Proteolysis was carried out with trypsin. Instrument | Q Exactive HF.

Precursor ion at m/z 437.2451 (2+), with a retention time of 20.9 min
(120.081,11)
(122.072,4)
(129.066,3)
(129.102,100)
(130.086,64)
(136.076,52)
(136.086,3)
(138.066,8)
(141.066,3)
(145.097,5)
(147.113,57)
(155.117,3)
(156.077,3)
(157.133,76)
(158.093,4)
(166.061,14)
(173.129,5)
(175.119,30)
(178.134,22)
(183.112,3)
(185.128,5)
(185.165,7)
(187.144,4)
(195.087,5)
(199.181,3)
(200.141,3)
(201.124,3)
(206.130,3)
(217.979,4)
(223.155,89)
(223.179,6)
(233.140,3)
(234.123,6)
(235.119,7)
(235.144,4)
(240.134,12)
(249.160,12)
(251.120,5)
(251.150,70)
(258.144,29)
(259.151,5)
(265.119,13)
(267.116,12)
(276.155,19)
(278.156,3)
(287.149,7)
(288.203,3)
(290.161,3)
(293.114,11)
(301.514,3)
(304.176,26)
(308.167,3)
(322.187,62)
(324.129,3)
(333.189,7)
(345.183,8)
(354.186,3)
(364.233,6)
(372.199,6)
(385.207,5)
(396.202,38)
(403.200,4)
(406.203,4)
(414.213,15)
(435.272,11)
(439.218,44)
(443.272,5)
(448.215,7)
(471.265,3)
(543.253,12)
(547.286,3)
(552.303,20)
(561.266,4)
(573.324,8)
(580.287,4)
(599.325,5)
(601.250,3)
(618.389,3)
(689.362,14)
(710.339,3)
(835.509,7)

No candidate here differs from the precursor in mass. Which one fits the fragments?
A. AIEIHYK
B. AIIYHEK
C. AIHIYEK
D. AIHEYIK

C, i.e. AIHIYEK.

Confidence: almost certain, 99%
Ions assigned:
y1	147.113
y2	276.155
y3	439.218
y4	552.303
y5	689.362
y5++	345.183
b2	185.128
b3	322.187
b4	435.272
y1-H2O	129.102
y1-NH3	130.086
y2-H2O	258.144
b3-H2O	304.176
a2	157.133
internal IH-CO	223.155
internal IH	251.150
internal YE-CO	265.119
internal YE	293.114
internal IHI	364.233
internal HIY	414.213
internal HIYE	543.253
imm Y	136.076
Probably co-isolated: RGGTVQYVDASR, charge 3, m/z 436.89; its peaks: y1 175.119, y3 333.189, b4 372.199, y4 448.215, b5 471.265, y5 547.286, b6 599.325